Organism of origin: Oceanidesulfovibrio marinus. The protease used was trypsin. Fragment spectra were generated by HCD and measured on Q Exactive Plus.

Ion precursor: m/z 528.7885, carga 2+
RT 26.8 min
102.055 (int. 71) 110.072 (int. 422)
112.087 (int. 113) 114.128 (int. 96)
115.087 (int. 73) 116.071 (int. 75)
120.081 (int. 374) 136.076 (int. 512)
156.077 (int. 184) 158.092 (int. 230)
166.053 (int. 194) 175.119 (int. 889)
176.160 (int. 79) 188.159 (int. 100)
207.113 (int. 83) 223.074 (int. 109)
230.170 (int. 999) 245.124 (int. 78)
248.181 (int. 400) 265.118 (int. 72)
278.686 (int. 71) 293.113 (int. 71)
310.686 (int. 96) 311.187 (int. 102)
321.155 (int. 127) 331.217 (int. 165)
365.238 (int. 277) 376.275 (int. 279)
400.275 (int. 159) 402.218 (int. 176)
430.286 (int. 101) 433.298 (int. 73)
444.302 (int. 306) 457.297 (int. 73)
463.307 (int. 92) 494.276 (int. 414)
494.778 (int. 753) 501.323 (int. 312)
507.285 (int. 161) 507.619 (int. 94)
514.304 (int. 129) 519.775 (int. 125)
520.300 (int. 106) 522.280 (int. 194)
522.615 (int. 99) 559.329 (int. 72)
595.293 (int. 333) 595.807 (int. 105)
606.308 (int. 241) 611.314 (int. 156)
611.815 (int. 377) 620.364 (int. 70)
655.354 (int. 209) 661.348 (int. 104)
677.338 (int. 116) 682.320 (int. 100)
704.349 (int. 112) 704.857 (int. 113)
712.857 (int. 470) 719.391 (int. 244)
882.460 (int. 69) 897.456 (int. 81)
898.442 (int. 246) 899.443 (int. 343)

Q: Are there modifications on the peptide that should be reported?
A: Yes. Present: a TMT 6/10/11-plex tag on the N-terminus.

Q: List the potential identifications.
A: (+229.16)-GDGFLYR
Conf.: high, 90%

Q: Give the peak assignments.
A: 230.170 (intact tag); 175.119 (y1+); 136.076 (imm Y); 120.081 (imm F); 719.391 (b5+); 606.308 (b4+); 158.092 (y1-NH3+); 655.354 (y5+); 402.218 (b2+); 321.155 (y2-NH3+); 112.087 (imm R-NH3); 882.460 (b6+)

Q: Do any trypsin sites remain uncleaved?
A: No missed cleavages.

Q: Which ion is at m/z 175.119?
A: m/z 175.119 corresponds to y1+, i.e. the last residue (R), charge 1+.